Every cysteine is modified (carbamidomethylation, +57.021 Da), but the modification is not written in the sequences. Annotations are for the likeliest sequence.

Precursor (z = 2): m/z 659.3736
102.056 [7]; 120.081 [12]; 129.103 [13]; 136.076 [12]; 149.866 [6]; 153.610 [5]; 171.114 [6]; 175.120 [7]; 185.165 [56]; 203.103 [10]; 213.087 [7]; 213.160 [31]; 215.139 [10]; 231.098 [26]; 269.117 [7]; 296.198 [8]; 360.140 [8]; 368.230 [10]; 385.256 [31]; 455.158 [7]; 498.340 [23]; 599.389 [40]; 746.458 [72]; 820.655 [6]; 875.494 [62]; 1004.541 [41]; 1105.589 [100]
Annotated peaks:
  175.120 y1 +R
  385.256 y3 +PI
  498.340 y4 +L
  599.389 y5 +T
  746.458 y6 +F
  875.494 y7 +E
  1004.541 y8 +E
  1105.589 y9 +T
  213.160 b2 +VL
  368.230 y3-NH3
  296.198 b3-H2O
  185.165 a2
  203.103 internal TE-CO
  213.087 internal TE-H2O
  215.139 internal LT
  231.098 internal TE
  360.140 internal TEE
  102.056 imm(E)
  120.081 imm(F)
Possible identities: {"VLTEEFTLPIR": 0.99}
Chemical formula: C61H100N14O18
Monoisotopic mass: 1316.7340 Da
Precursor error: -1.0 ppm
Share of listed intensity explained: 90%
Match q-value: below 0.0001
Stretches of unproven order: V1-L2, P9-I10

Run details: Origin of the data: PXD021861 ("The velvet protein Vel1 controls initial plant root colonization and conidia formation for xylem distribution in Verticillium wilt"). The material is from Verticillium dahliae JR2. Recorded for this sample: strain: JR2; material: mycelium; medium: potato dextrose medium; time: 72 h growth; extract: GFP-Trap affinity pull-down. The digest was prepared with trypsin. Note that the instrument was Q Exactive HF. These are deconvoluted peaks, so an ion of higher charge, the precursor included, can appear at its 1+ m/z.